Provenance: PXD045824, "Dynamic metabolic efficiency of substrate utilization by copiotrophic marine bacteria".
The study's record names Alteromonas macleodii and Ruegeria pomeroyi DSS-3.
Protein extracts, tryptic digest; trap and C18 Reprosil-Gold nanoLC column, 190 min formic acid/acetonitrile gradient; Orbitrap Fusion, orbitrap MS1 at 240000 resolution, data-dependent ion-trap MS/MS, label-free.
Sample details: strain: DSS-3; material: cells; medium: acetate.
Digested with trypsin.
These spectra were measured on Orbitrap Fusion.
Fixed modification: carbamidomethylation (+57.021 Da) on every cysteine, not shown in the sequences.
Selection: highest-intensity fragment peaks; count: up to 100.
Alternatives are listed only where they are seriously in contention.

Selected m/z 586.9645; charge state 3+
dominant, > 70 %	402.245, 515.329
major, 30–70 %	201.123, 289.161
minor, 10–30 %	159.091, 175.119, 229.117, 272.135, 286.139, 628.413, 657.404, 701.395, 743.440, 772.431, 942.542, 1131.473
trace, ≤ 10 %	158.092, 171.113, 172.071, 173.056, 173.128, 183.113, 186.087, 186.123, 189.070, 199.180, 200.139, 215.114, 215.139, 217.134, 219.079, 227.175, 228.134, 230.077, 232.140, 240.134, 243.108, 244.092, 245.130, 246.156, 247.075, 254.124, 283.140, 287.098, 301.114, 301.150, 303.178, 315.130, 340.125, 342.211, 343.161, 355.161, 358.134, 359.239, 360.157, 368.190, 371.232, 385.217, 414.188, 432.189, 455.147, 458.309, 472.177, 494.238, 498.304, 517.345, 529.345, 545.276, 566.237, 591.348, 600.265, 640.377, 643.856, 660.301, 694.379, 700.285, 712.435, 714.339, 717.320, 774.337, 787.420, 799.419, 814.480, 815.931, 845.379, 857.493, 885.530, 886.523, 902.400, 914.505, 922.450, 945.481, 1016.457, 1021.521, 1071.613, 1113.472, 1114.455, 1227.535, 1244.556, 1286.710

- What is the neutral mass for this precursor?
  Using (m/z − 1.00728) × 3, the mass is 1757.872 Da.

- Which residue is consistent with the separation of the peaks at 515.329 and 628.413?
  With a residue mass of 113.084, leucine or isoleucine (L/I) matches the gap of 113.084.

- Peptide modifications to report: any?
  No modifications to list.

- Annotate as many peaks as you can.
  175.119 -> y1, 232.140 -> y2, 289.161 -> y3, 402.245 -> y4, 515.329 -> y5, 628.413 -> y6, 743.440 -> y7, 914.505 -> y9, 186.123 -> b2, 301.150 -> b3, 432.189 -> b4, 545.276 -> b5, 660.301 -> b6, 717.320 -> b7, 774.337 -> b8, 845.379 -> b9, 902.400 -> b10, 1131.473 -> b12, 566.237 -> b12^2, 1244.556 -> b13, 158.092 -> y1-NH3, 215.114 -> y2-NH3, 272.135 -> y3-NH3, 385.217 -> y4-NH3, 498.304 -> y5-NH3, 283.140 -> b3-H2O, 1114.455 -> b12-NH3, 1227.535 -> b13-NH3, 171.113 -> int. IG, 172.071 -> int. GN, 173.056 -> int. DG, 186.087 -> int. GGA, 199.180 -> int. LL-CO, 219.079 -> int. DM-CO, 227.175 -> int. LL, 228.134 -> int. IGG, 230.077 -> int. ND, 243.108 -> int. AGN, 245.130 -> int. ML, 247.075 -> int. DM, 287.098 -> int. GND, 301.114 -> int. DGGA, 343.161 -> int. NDL, 358.134 -> int. AGND, 360.157 -> int. DML

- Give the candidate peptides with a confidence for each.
  GKDMLDGGAGNDLLIGGR (prob. 99%)
Likely co-fragmented peptide: DLGIDQAVLAR, charge 2, m/z 585.83; its peaks: 229.117 -> b2, 246.156 -> y2, 286.139 -> b3, 359.239 -> y3, 458.309 -> y4, 529.345 -> y5, 657.404 -> y6, 772.431 -> y7